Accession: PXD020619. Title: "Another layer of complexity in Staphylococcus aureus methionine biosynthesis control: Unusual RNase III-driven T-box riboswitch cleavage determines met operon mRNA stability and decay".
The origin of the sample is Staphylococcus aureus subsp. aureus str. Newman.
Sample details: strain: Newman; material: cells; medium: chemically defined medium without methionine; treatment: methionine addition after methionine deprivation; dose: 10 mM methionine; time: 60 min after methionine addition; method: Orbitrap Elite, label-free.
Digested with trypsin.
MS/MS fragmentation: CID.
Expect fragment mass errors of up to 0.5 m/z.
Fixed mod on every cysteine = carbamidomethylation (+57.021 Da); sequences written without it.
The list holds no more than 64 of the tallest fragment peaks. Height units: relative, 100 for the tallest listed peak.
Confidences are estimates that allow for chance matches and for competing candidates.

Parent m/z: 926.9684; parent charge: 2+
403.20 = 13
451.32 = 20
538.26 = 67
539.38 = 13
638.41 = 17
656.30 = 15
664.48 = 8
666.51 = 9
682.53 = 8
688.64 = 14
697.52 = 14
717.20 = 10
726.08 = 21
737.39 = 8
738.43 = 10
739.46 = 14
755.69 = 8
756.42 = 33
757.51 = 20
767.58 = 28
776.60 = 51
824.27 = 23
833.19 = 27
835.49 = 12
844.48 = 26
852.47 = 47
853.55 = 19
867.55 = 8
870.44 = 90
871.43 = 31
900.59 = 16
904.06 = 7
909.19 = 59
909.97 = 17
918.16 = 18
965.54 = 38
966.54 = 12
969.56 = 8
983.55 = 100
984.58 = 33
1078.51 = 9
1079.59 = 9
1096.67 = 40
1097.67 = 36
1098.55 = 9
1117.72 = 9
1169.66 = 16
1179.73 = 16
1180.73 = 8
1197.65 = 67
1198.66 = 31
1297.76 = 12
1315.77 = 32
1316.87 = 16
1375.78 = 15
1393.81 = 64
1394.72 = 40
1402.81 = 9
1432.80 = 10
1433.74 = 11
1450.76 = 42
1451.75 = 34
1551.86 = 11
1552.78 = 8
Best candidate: GMLTGPVTILNW(+31.99)SFER
Certainty: probable, 90%
Modified residues: dioxidation on W12; Molecular formula: C83H129N21O25S; From protein: 5-methyltetrahydropteroyltriglutamate--homocysteine methyltransferase (metE, A6QE38); Location: 539-554; Organism: Staphylococcus aureus; Measured neutral mass: 1851.922 Da; Residues whose order the peaks leave open: G1-M2, P6-V7, F14-R16
Peak identities:
y7: 983.55
y6: 870.44
y4: 538.26
y9: 1197.65
y11: 1393.81
y13^2+: 776.60
y6-H2O or b9-H2O: 852.47
y12: 1450.76
y11 M+1: 1394.72
y8: 1096.67
y7-H2O or b10-H2O: 965.54
y12 M+1: 1451.75
y7 M+1: 984.58
y5: 756.42
b12: 1315.77
y9 M+1: 1198.66
y6 M+1: 871.43
y13-H2O^2+: 767.58
y14^2+: 833.19
y12^2+: 726.08
y3: 451.32
p-H2O^2+: 918.16
b7-H2O: 638.41
b12 M+1: 1316.87
y9-H2O: 1179.73
y11-H2O: 1375.78
b7: 656.30
y11^2+: 697.52
b8-H2O: 739.46
b4: 403.20
b12-H2O: 1297.76
y12-NH3: 1433.74
y13: 1551.86
y12-H2O: 1432.80
y5-H2O: 738.43
b13: 1402.81
y8-NH3 or b11-H2O: 1079.59
y9-H2O M+1: 1180.73
y13 M+1: 1552.78